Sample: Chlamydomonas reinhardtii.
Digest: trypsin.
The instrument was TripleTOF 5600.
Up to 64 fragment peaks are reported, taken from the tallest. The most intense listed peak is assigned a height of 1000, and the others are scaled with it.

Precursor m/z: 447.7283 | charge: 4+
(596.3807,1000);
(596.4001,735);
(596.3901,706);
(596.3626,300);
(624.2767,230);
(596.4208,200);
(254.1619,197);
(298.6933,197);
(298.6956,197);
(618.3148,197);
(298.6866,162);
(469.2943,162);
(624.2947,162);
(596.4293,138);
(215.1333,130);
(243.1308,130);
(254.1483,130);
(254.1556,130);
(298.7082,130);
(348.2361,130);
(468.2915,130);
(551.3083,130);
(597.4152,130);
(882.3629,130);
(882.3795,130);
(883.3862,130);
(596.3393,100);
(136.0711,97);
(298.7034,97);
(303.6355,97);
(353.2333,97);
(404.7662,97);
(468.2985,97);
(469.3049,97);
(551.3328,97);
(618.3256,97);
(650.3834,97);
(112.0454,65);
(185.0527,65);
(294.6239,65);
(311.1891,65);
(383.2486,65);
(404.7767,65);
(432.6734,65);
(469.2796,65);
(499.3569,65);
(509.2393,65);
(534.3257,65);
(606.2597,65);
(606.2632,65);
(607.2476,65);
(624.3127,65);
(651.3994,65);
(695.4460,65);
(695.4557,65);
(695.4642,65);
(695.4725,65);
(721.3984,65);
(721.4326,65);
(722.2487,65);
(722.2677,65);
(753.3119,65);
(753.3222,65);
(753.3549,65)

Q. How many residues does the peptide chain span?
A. It has 15 residues.

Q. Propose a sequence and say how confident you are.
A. {"RPGT(ph)DDEEIVPVRPK": "99%"}

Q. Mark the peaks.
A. 596.39 (y_5) | 298.70 (y_5 2+) | 695.46 (y_6) | 348.24 (y_6 2+) | 404.78 (y_7 2+) | 469.29 (y_8 2+) | 254.16 (b_2) | 722.25 (b_6) | 509.24 (b_5-H3PO4) | 624.28 (b_6-H3PO4) | 753.31 (b_7-H3PO4) | 882.36 (b_8-H3PO4)

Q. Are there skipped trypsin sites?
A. It has none.

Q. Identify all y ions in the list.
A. y5, y6, y7 and y8.

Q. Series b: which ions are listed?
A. b2 and b6.